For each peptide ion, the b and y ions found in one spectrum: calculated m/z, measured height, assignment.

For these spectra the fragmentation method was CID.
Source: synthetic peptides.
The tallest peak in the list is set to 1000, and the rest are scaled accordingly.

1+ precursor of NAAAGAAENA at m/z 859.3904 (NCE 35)
328.162  20 [b4],
385.183  40 [b5],
404.178  30 [y4],
456.220  290 [b6],
475.215  50 [y5],
527.257  220 [b7],
532.236  270 [y6],
603.273  500 [y7],
656.300  840 [b8],
674.310  460 [y8],
745.348  60 [y9],
770.343  1000 [b9]

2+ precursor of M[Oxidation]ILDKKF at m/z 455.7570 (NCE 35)
166.086  406 [y1],
261.127  595 [b2],
294.181  243 [y2],
309.170  54 [b5 2+],
325.697  81 [y5 2+],
373.217  892 [b6 2+],
374.211  351 [b3],
382.239  595 [y6 2+],
422.276  1000 [y3],
489.238  703 [b4],
537.303  459 [y4],
617.333  108 [b5],
650.387  973 [y5],
745.428  459 [b6],
763.471  189 [y6]

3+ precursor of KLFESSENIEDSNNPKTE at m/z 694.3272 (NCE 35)
237.632  10 [y4 2+],
242.186  30 [b2],
249.108  170 [y2],
259.652  40 [b4 2+],
294.653  30 [y5 2+],
346.684  20 [b6 2+],
351.674  30 [y6 2+],
377.203  80 [y3],
389.255  30 [b3],
395.190  40 [y7 2+],
411.206  30 [b7 2+],
452.704  30 [y8 2+],
468.227  130 [b8 2+],
474.256  470 [y4],
517.225  90 [y9 2+],
518.297  100 [b4],
524.769  120 [b9 2+],
573.767  120 [y10 2+],
588.299  130 [y5],
589.290  180 [b10 2+],
605.329  60 [b5],
630.789  210 [y11 2+],
646.804  240 [b11 2+],
702.342  50 [y6],
738.826  110 [y13 2+],
747.341  140 [b13 2+],
782.342  40 [y14 2+],
789.374  70 [y7],
804.363  760 [b14 2+],
821.404  50 [b7],
846.863  130 [y15 2+],
852.889  130 [b15 2+],
904.401  170 [y8],
916.937  1000 [b16 2+],
920.398  110 [y16 2+],
935.447  150 [b8],
967.461  600 [b17 2+],
976.940  290 [y17 2+],
1033.443  170 [y9],
1048.531  130 [b9],
1146.527  60 [y10],
1177.573  50 [b10],
1260.570  50 [y11],
1292.600  20 [b11]

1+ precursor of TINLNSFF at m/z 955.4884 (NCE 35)
313.155  20 [y2],
329.182  40 [b3],
442.266  40 [b4],
514.230  40 [y4],
556.309  120 [b5],
627.314  50 [y5],
643.341  180 [b6],
741.357  80 [y6],
790.409  1000 [b7]

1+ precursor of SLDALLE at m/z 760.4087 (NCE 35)
316.150  40 [b3],
374.229  30 [y3],
387.187  70 [b4],
445.266  20 [y4],
500.271  520 [b5],
560.293  40 [y5],
613.356  1000 [b6]

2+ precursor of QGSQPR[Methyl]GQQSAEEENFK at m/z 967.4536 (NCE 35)
294.181  230 [y2],
401.178  50 [b4],
408.224  550 [y3],
491.247  50 [b9 2+],
498.231  10 [b5],
537.267  540 [y4],
570.281  20 [b11 2+],
605.273  50 [y10 2+],
666.309  960 [y5],
668.347  90 [b6],
725.369  110 [b7],
763.845  20 [b14 2+],
767.368  620 [y13 2+],
795.352  240 [y6],
820.867  240 [b15 2+],
831.398  290 [y14 2+],
853.427  370 [b8],
866.389  370 [y7],
874.914  340 [y15 2+],
894.401  1000 [b16 2+],
903.424  710 [y16 2+],
953.421  360 [y8],
981.486  180 [b9],
1068.518  70 [b10],
1081.480  150 [y9],
1139.555  170 [b11],
1209.538  20 [y10],
1266.560  380 [y11],
1268.598  940 [b12],
1397.640  480 [b13],
1436.676  20 [y12],
1526.683  590 [b14],
1533.729  320 [y13],
1640.726  90 [b15],
1787.794  20 [b16],
1805.841  30 [y16]

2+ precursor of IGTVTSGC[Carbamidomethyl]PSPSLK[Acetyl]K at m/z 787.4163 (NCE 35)
272.160  30 [b3],
317.218  130 [y2],
371.229  50 [b4],
430.302  40 [y3],
472.277  40 [b5],
479.755  20 [y8 2+],
517.334  30 [y4],
551.782  20 [y10 2+],
559.309  30 [b6],
602.306  60 [y11 2+],
614.387  440 [y5],
616.330  30 [b7],
651.840  140 [y12 2+],
701.419  50 [y6],
702.364  70 [y13 2+],
714.364  20 [b14 2+],
730.874  50 [y14 2+],
776.361  170 [b8],
798.472  1000 [y7],
873.413  20 [b9],
958.503  290 [y8],
960.445  160 [b10],
1015.524  600 [y9],
1057.498  10 [b11],
1102.556  710 [y10],
1144.530  30 [b12],
1203.604  770 [y11],
1257.614  130 [b13],
1302.672  30 [y12],
1427.720  200 [b14]

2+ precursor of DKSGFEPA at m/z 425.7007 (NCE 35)
187.108  580 [y2],
244.129  100 [b2],
316.150  100 [y3],
331.161  10 [b3],
381.177  130 [b7 2+],
388.183  20 [b4],
463.219  20 [y4],
520.240  10 [y5],
535.251  200 [b5],
607.272  290 [y6],
664.294  1000 [b6]

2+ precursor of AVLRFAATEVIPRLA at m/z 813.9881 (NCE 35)
284.197  30 [b3],
359.240  30 [y3],
440.298  170 [b4],
456.293  390 [y4],
480.269  40 [b9 2+],
485.290  10 [y9 2+],
529.803  20 [b10 2+],
569.377  190 [y5],
586.345  50 [b11 2+],
587.366  50 [b5],
594.343  40 [y11 2+],
634.872  30 [b12 2+],
658.404  100 [b6],
668.445  730 [y6],
672.393  80 [y12 2+],
712.922  710 [b13 2+],
728.935  120 [y13 2+],
729.441  160 [b7],
769.464  880 [b14 2+],
778.470  800 [y14 2+],
797.488  230 [y7],
830.488  70 [b8],
898.536  300 [y8],
959.531  730 [b9],
969.573  330 [y9],
1040.610  390 [y10],
1058.599  360 [b10],
1171.683  1000 [b11],
1187.678  520 [y11],
1268.736  10 [b12],
1424.837  10 [b13]

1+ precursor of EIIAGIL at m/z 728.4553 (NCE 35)
356.218  20 [b3],
373.245  40 [y4],
427.255  50 [b4],
484.277  280 [b5],
486.329  60 [y5],
597.361  1000 [b6]

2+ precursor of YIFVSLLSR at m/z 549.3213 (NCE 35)
175.119  30 [y1],
244.663  40 [y4 2+],
262.151  140 [y2],
277.155  260 [b2],
288.179  50 [y5 2+],
375.235  100 [y3],
411.248  80 [y7 2+],
424.223  140 [b3],
488.319  130 [y4],
523.292  720 [b4],
575.351  300 [y5],
610.324  130 [b5],
674.420  160 [y6],
723.408  110 [b6],
821.488  1000 [y7],
836.492  160 [b7],
923.524  80 [b8]

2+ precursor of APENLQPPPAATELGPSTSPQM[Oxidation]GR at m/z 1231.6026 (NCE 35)
412.183  10 [b4],
525.267  50 [b5],
604.287  60 [y5],
638.304  10 [y12 2+],
653.325  280 [b6],
691.319  40 [y6],
750.378  20 [b7],
792.367  20 [y7],
808.391  20 [y16 2+],
847.431  20 [b8],
856.917  20 [y17 2+],
905.444  590 [y18 2+],
969.473  70 [y19 2+],
976.452  120 [y9],
1015.521  30 [b10],
1033.473  190 [y10],
1083.036  20 [y21 2+],
1086.558  30 [b11],
1146.557  70 [y11],
1147.558  50 [y22 2+],
1187.605  50 [b12],
1196.084  30 [y23 2+],
1275.600  30 [y12],
1316.648  30 [b13],
1376.647  70 [y13],
1429.732  60 [b14],
1447.685  30 [y14],
1486.754  30 [b15],
1615.774  50 [y16],
1712.827  90 [y17],
1771.886  10 [b18],
1809.880  1000 [y18],
1858.918  40 [b19],
1937.939  30 [y19]